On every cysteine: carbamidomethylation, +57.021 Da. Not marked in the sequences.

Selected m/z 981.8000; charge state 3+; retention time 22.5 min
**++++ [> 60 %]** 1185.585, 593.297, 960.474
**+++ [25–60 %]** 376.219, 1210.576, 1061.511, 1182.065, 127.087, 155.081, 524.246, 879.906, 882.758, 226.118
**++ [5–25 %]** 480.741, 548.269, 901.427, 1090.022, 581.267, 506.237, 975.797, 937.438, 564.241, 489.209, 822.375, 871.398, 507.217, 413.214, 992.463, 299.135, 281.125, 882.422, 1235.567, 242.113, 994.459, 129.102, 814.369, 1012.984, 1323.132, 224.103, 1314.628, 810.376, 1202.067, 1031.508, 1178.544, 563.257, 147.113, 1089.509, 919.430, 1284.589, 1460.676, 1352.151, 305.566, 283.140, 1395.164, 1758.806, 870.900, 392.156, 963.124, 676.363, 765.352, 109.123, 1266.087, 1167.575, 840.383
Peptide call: GPSGPQGPSGPP[Oxidation]GPKGNSGEPGAP[Oxidation]GNKGDTGAK (0.70); alternatively something else (0.30)
Neutral mass: 2942.378 Da
Assigned peaks: 127.087 a2, 129.102 y1-H2O, 147.113 y1, 155.081 b2, 224.103 b3-H2O, 226.118 internal PQ, 242.113 b3, 281.125 b4-H2O, 283.140 internal GPQ, 299.135 b4, 376.219 y4, 413.214 internal P[Oxidation]GNK, 480.741 y10^2+, 506.237 b6-H2O, 507.217 b6-NH3, 524.246 b6, 548.269 y6, 563.257 b7-H2O, 564.241 b7-NH3, 581.267 b7, 593.297 y13^2+, 676.363 y7, 765.352 b9, 822.375 b10, 870.900 b20-H2O^2+, 871.398 b20-NH3^2+, 879.906 b20^2+, 901.427 y30^3+, 919.430 b11, 960.474 y10, 975.797 p-H2O^3+, 992.463 b23^2+, 1012.984 y22^2+, 1031.508 y11, 1061.511 y23^2+, 1090.022 y24^2+, 1167.575 y13-H2O, 1182.065 y26^2+, 1185.585 y13, 1202.067 y27-NH3^2+, 1210.576 y27^2+, 1266.087 y28-NH3^2+, 1284.589 b29^2+, 1323.132 y29^2+, 1395.164 y31^2+, 1758.806 b20

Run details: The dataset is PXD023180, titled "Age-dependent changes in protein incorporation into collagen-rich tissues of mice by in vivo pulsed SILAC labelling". This sample is of Mus musculus origin. Sample details: treatment: pulsed SILAC heavy lysine diet. Proteins were proteolysed with trypsin. The fragmentation method was HCD.